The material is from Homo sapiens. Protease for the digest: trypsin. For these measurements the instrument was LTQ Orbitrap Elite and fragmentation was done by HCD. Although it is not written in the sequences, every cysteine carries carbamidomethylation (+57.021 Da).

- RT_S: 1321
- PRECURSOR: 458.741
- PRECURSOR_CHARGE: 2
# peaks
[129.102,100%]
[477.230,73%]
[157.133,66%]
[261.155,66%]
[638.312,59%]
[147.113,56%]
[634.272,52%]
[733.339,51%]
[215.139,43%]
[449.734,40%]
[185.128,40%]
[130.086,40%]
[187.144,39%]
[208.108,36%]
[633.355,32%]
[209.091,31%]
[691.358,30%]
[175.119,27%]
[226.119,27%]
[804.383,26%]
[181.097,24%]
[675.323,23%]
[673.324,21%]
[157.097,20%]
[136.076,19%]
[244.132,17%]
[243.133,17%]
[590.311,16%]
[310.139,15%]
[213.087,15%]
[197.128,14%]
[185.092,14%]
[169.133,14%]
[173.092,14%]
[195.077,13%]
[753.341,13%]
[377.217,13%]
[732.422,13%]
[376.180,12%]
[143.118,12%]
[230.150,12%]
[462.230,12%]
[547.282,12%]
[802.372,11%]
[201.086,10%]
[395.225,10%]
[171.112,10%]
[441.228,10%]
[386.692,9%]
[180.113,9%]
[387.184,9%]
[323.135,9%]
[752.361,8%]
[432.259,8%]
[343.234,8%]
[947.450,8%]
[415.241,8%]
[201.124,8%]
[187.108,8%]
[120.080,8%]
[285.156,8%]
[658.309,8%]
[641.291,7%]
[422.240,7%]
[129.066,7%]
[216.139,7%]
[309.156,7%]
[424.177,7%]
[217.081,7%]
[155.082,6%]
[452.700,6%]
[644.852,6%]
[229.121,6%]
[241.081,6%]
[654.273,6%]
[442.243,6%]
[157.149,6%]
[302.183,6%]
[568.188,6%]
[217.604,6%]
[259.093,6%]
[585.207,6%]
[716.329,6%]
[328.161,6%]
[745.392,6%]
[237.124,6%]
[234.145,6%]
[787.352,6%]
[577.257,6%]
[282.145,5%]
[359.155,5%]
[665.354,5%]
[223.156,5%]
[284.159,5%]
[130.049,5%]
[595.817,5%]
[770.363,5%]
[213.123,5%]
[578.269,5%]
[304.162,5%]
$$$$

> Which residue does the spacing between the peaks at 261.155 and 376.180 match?
The separation is 115.025, consistent with aspartate (D) at residue mass 115.027.

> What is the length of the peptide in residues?
8 residues long.

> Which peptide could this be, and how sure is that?
QPTITDNK (very high, 99%)

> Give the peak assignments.
147.113 -> y1, 261.155 -> y2, 376.180 -> y3, 477.230 -> y4, 590.311 -> y5, 691.358 -> y6, 226.119 -> b2, 770.363 -> b7, 129.102 -> y1-18, 130.086 -> y1-17, 244.132 -> y2-17, 359.155 -> y3-17, 208.108 -> b2-18, 209.091 -> b2-17, 309.156 -> b3-18, 310.139 -> b3-17, 422.240 -> b4-18, 638.312 -> b6-18, 752.361 -> b7-18, 753.341 -> b7-17, 449.734 -> precursor-18^2+

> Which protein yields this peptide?
Filamin-A (FLNA, P21333), residues 1817 to 1824.

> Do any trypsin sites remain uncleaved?
No missed sites.

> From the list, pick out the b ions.
b2 and b7.